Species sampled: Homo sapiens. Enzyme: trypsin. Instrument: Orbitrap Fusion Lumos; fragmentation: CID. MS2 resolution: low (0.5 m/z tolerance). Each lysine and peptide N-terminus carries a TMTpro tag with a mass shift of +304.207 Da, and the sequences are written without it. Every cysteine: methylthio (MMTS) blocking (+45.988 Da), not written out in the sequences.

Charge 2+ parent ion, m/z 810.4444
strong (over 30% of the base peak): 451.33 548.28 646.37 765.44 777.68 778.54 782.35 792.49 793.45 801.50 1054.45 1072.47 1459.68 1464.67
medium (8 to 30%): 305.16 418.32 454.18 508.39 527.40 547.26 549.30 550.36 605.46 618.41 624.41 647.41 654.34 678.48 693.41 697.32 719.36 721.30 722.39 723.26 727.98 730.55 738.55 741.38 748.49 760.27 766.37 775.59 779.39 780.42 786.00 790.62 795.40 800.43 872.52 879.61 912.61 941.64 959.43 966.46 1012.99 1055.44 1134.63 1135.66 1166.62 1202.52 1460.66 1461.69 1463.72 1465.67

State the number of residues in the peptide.
It contains 9 residues.

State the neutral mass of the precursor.
The expression (m/z − 1.00728) × 2 evaluates to 1618.874 Da.

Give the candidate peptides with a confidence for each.
CTVSMSLPK
Reliability: near certain, 99%

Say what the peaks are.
[(451.33, "y(1)"), (454.18, "b(1)"), (527.40, "a(2)"), (548.28, "y(2)"), (549.30, "y(2) isotope"), (654.34, "b(3)"), (741.38, "b(4)"), (748.49, "y(4)"), (801.50, "precursor-18^2"), (872.52, "b(5)"), (879.61, "y(5)"), (959.43, "b(6)"), (966.46, "y(6)"), (1054.45, "b(7)-18"), (1055.44, "b(7)-18 isotope"), (1072.47, "b(7)"), (1166.62, "y(8)")]

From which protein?
FYVE, RhoGEF and PH domain-containing protein 6 (FGD6, Q6ZV73), residues 449 to 457.